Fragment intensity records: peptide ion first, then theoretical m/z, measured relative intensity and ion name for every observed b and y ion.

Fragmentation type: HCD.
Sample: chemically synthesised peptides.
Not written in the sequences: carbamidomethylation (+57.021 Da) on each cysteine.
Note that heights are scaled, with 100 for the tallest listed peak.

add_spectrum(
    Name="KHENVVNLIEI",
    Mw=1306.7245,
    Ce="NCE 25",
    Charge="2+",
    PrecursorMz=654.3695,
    mz_array=[132.102, 261.145, 266.161, 374.229, 395.204, 411.217, 467.759, 524.301, 588.822, 601.356, 608.315, 700.424, 707.383, 821.426, 934.510, 1047.595, 1176.637],
    intensity_array=[6.0, 24.0, 3.0, 8.0, 2.0, 23.0, 100.0, 41.0, 66.0, 2.0, 8.0, 2.0, 16.0, 19.0, 62.0, 86.0, 15.0],
    annotation=["y1+", "y2+", "b2+", "y3+", "b3+", "b7++", "b8++", "b9++", "b10++", "y5+", "b5+", "y6+", "b6+", "b7+", "b8+", "b9+", "b10+"]
)

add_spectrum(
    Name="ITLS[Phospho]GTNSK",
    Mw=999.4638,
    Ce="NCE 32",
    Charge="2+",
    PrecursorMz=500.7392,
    mz_array=[147.113, 215.139, 234.145, 348.188, 393.673, 444.197, 449.235, 506.257, 673.255, 786.339, 887.387],
    intensity_array=[13.0, 100.0, 16.0, 23.0, 20.0, 17.0, 12.0, 49.0, 78.0, 13.0, 42.0],
    annotation=["y1+", "b2+", "y2+", "y3+", "y7++", "y8++", "y4+", "y5+", "y6+", "y7+", "y8+"]
)

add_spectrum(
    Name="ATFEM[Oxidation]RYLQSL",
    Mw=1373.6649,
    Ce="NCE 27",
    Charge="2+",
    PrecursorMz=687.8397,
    mz_array=[132.102, 173.092, 219.134, 347.193, 449.203, 458.205, 460.277, 514.747, 578.776, 601.797, 622.292, 752.340, 779.441, 915.403, 926.476, 1028.487, 1055.519, 1156.546, 1202.587, 1243.578],
    intensity_array=[30.0, 24.0, 100.0, 17.0, 7.0, 8.0, 5.0, 12.0, 29.0, 10.0, 31.0, 9.0, 12.0, 17.0, 19.0, 70.0, 26.0, 56.0, 26.0, 8.0],
    annotation=["y1+", "b2+", "y2+", "y3+", "b4+", "b7++", "y4+", "b8++", "b9++", "y9++", "b10++", "b6+", "y6+", "b7+", "y7+", "b8+", "y8+", "b9+", "y9+", "b10+"]
)

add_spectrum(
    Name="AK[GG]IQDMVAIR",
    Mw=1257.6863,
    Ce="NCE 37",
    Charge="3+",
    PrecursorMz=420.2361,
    mz_array=[175.119, 288.203, 314.182, 335.680, 359.240, 427.266, 458.309, 555.325, 589.349, 670.352, 704.376, 801.392, 832.435, 945.519],
    intensity_array=[50.0, 16.0, 20.0, 1.0, 100.0, 17.0, 81.0, 3.0, 19.0, 11.0, 15.0, 1.0, 4.0, 2.0],
    annotation=["y1+", "y2+", "b2+", "b5++", "y3+", "b3+", "y4+", "b4+", "y5+", "b5+", "y6+", "b6+", "y7+", "y8+"]
)

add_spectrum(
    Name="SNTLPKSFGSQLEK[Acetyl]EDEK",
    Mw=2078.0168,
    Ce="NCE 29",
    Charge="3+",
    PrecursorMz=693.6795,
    mz_array=[147.113, 202.082, 276.155, 303.130, 345.669, 391.182, 410.190, 416.214, 466.732, 510.261, 513.267, 520.225, 530.761, 574.278, 676.322, 690.330, 695.354, 728.394, 783.886, 819.373, 832.412, 875.462, 888.954, 932.457, 939.478, 1019.516, 1060.516, 1147.548, 1204.569, 1260.658, 1351.638, 1389.701, 1438.670],
    intensity_array=[11.0, 48.0, 23.0, 52.0, 1.0, 17.0, 3.0, 10.0, 11.0, 6.0, 1.0, 22.0, 3.0, 2.0, 5.0, 54.0, 1.0, 3.0, 7.0, 80.0, 100.0, 4.0, 17.0, 67.0, 18.0, 5.0, 6.0, 14.0, 8.0, 1.0, 3.0, 4.0, 11.0],
    annotation=["y1+", "b2+", "y2+", "b3+", "y5++", "y3+", "y6++", "b4+", "y7++", "b10++", "b5+", "y4+", "y8++", "y9++", "y11++", "y5+", "b13++", "b7+", "y13++", "y6+", "y14++", "b8+", "y15++", "y7+", "y16++", "b10+", "y8+", "y9+", "y10+", "b12+", "y11+", "b13+", "y12+"]
)

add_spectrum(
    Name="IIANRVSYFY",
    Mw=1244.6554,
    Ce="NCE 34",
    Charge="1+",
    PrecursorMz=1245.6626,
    mz_array=[227.175, 298.213, 329.150, 412.255, 568.357, 667.425, 754.457, 834.414, 917.520, 948.457, 1019.495, 1064.589],
    intensity_array=[63.0, 19.0, 26.0, 24.0, 100.0, 22.0, 19.0, 22.0, 18.0, 18.0, 23.0, 36.0],
    annotation=["b2+", "b3+", "y2+", "b4+", "b5+", "b6+", "b7+", "y6+", "b8+", "y7+", "y8+", "b9+"]
)

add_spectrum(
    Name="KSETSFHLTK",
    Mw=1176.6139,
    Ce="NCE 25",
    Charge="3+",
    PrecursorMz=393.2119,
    mz_array=[147.113, 216.134, 248.160, 249.655, 323.190, 345.177, 361.245, 366.706, 409.196, 417.229, 446.225, 465.738, 481.751, 498.303, 516.261, 525.267, 533.257, 645.372, 680.325, 732.404, 817.384, 833.452, 962.494],
    intensity_array=[24.0, 2.0, 25.0, 33.0, 9.0, 3.0, 39.0, 5.0, 23.0, 27.0, 4.0, 9.0, 11.0, 31.0, 40.0, 100.0, 10.0, 17.0, 14.0, 30.0, 7.0, 56.0, 2.0],
    annotation=["y1+", "b2+", "y2+", "y4++", "y5++", "b3+", "y3+", "y6++", "b7++", "y7++", "b4+", "b8++", "y8++", "y4+", "b9++", "y9++", "b5+", "y5+", "b6+", "y6+", "b7+", "y7+", "y8+"]
)

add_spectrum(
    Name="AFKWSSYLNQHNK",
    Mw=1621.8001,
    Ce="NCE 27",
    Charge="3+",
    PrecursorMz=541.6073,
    mz_array=[147.113, 219.113, 261.156, 320.662, 347.208, 354.179, 377.204, 398.215, 458.735, 502.251, 526.273, 533.287, 545.767, 638.807, 640.316, 681.833, 702.855, 707.351, 738.855, 753.400, 776.389, 870.414, 916.464, 983.499, 1003.496, 1090.528, 1276.607],
    intensity_array=[12.0, 23.0, 25.0, 13.0, 5.0, 5.0, 12.0, 21.0, 5.0, 14.0, 13.0, 22.0, 37.0, 96.0, 72.0, 6.0, 100.0, 17.0, 8.0, 29.0, 12.0, 32.0, 8.0, 5.0, 11.0, 10.0, 4.0],
    annotation=["y1+", "b2+", "y2+", "y5++", "b3+", "b6++", "y6++", "y3+", "y7++", "y8++", "y4+", "b4+", "y9++", "y10++", "y5+", "b11++", "y11++", "b6+", "b12++", "y6+", "y12++", "b7+", "y7+", "b8+", "y8+", "y9+", "y10+"]
)

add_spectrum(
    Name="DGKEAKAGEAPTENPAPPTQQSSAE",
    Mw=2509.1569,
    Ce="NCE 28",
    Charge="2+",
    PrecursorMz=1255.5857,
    mz_array=[430.193, 501.230, 521.220, 629.325, 649.279, 700.362, 757.384, 847.379, 886.427, 944.432, 957.464, 995.479, 1015.469, 1059.509, 1103.025, 1112.522, 1146.541, 1155.564, 1169.562, 1182.059, 1198.072, 1226.565, 1284.607, 1398.650, 1566.740],
    intensity_array=[2.0, 3.0, 3.0, 4.0, 2.0, 5.0, 1.0, 6.0, 8.0, 100.0, 16.0, 2.0, 2.0, 6.0, 4.0, 14.0, 4.0, 1.0, 2.0, 8.0, 9.0, 5.0, 5.0, 5.0, 5.0],
    annotation=["b4+", "b5+", "y5+", "b6+", "y6+", "b7+", "b8+", "y8+", "b9+", "y9+", "b10+", "b20++", "y10+", "b21++", "b22++", "y11+", "b23++", "b12+", "y23++", "b24++", "y24++", "y12+", "b13+", "b14+", "b16+"]
)

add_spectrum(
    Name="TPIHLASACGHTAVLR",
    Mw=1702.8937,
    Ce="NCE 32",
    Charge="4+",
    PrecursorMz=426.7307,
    mz_array=[175.119, 199.108, 225.129, 281.671, 288.203, 312.192, 317.190, 328.840, 348.711, 377.222, 387.271, 449.251, 457.237, 458.309, 464.910, 492.756, 502.605, 534.956, 536.272, 559.356, 562.335, 571.790, 628.332, 696.415, 696.862, 753.437, 913.467, 984.504, 1071.536, 1142.573, 1255.658],
    intensity_array=[56.0, 6.0, 5.0, 6.0, 18.0, 3.0, 2.0, 3.0, 22.0, 16.0, 22.0, 35.0, 67.0, 52.0, 81.0, 43.0, 9.0, 16.0, 84.0, 100.0, 5.0, 78.0, 51.0, 25.0, 25.0, 50.0, 23.0, 9.0, 13.0, 15.0, 4.0],
    annotation=["y1+", "b2+", "b4++", "b5++", "y2+", "b3+", "b6++", "y9+++", "y6++", "y7++", "y3+", "b4+", "y8++", "y4+", "y13+++", "y9++", "y14+++", "y15+++", "y10++", "y5+", "b5+", "y11++", "y12++", "y6+", "y13++", "y7+", "y8+", "y9+", "y10+", "y11+", "y12+"]
)

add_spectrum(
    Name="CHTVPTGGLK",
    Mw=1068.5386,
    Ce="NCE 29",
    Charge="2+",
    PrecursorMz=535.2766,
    mz_array=[147.113, 260.197, 298.097, 317.218, 374.240, 399.145, 455.261, 475.287, 498.213, 572.340, 671.409, 772.456, 810.356, 909.515, 923.440],
    intensity_array=[19.0, 4.0, 100.0, 3.0, 6.0, 19.0, 31.0, 3.0, 11.0, 86.0, 27.0, 83.0, 9.0, 2.0, 6.0],
    annotation=["y1+", "y2+", "b2+", "y3+", "y4+", "b3+", "y9++", "y5+", "b4+", "y6+", "y7+", "y8+", "b8+", "y9+", "b9+"]
)

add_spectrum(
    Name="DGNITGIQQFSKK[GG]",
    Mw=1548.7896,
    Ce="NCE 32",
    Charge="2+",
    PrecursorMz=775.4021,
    mz_array=[173.056, 261.156, 287.099, 389.251, 400.183, 476.283, 501.230, 558.252, 575.814, 623.351, 632.356, 671.336, 751.410, 879.468, 992.552, 1049.574, 1150.621, 1263.706],
    intensity_array=[15.0, 26.0, 100.0, 28.0, 10.0, 39.0, 9.0, 9.0, 2.0, 32.0, 3.0, 4.0, 13.0, 24.0, 16.0, 54.0, 69.0, 5.0],
    annotation=["b2+", "y1+", "b3+", "y2+", "b4+", "y3+", "b5+", "b6+", "y9++", "y4+", "y10++", "b7+", "y5+", "y6+", "y7+", "y8+", "y9+", "y10+"]
)

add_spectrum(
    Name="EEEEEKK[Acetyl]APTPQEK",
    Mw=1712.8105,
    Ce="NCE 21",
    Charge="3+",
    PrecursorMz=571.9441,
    mz_array=[251.137, 259.092, 350.187, 385.706, 388.135, 470.759, 472.714, 501.267, 508.233, 534.806, 599.327, 602.314, 607.283, 646.220, 663.849, 699.367, 728.370, 770.404, 774.315, 792.891, 944.421, 1015.458],
    intensity_array=[1.0, 7.0, 36.0, 4.0, 2.0, 1.0, 6.0, 20.0, 19.0, 4.0, 7.0, 5.0, 3.0, 1.0, 8.0, 100.0, 22.0, 6.0, 4.0, 1.0, 1.0, 4.0],
    annotation=["y4++", "b2+", "y6++", "y7++", "b3+", "y8++", "b7++", "y4+", "b8++", "y9++", "y10++", "y5+", "b10++", "b5+", "y11++", "y6+", "y12++", "y7+", "b6+", "y13++", "b7+", "b8+"]
)